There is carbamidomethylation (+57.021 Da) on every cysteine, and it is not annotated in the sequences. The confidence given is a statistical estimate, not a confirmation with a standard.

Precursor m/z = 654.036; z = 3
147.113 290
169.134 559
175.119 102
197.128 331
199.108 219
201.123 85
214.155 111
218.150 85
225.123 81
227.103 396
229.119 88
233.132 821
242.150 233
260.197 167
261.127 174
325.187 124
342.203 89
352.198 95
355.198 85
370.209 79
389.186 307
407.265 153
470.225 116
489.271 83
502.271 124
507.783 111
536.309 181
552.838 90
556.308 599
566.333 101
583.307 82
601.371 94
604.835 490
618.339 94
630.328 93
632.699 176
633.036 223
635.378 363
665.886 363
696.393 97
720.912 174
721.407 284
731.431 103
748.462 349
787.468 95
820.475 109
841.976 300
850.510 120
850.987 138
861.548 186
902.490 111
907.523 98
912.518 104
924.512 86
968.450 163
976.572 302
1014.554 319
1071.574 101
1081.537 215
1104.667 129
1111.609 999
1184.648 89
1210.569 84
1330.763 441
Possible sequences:
  M[Oxidation]LQIQPEKDIIVEFIK, very strong, 99%
Elemental formula: C90H150N20O26S
Matched intensity: 63%
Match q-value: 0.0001
Source protein: Pre-mRNA-splicing factor 38A (PRPF38A, Q8NAV1)
Stretches of unproven order: M1-L2, P6-E7
Peaks accounted for:
147.113 290 y1
169.134 559 none
175.119 102 none
197.128 331 b2-CH4SO
199.108 219 internal PE-CO
201.123 85 internal DI-CO
214.155 111 internal LQ-CO
218.150 85 none
225.123 81 none
227.103 396 internal PE
229.119 88 internal DI
233.132 821 a2
242.150 233 internal LQ
260.197 167 y2
261.127 174 b2
325.187 124 b3-CH4SO
342.203 89 internal DII
352.198 95 none
355.198 85 internal PEK
370.209 79 internal QIQ
389.186 307 b3
407.265 153 y3
470.225 116 internal PEKD
489.271 83 internal IVEF
502.271 124 b4
507.783 111 none
536.309 181 y4
552.838 90 y9++
556.308 599 none
566.333 101 b5-CH4SO
583.307 82 internal PEKDI
601.371 94 none
604.835 490 none
618.339 94 none
630.328 93 b5
632.699 176 p-CH4SO+++
633.036 223 p-CH4SO+++ iso1
635.378 363 y5
665.886 363 y11++
696.393 97 internal PEKDII
720.912 174 y12-H2O++
721.407 284 y12-NH3++
731.431 103 y6-NH3
748.462 349 y6
787.468 95 none
820.475 109 none
841.976 300 y14-NH3++
850.510 120 none
850.987 138 none
861.548 186 y7
902.490 111 none
907.523 98 none
912.518 104 none
924.512 86 none
968.450 163 none
976.572 302 y8
1014.554 319 none
1071.574 101 none
1081.537 215 b9-H2O
1104.667 129 y9
1111.609 999 none
1184.648 89 none
1210.569 84 none
1330.763 441 y11

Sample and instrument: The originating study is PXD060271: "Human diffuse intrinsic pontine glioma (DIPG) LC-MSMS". Species of origin: Homo sapiens. The protease here was trypsin. Spectra from Q Exactive HF, fragmentation method HCD.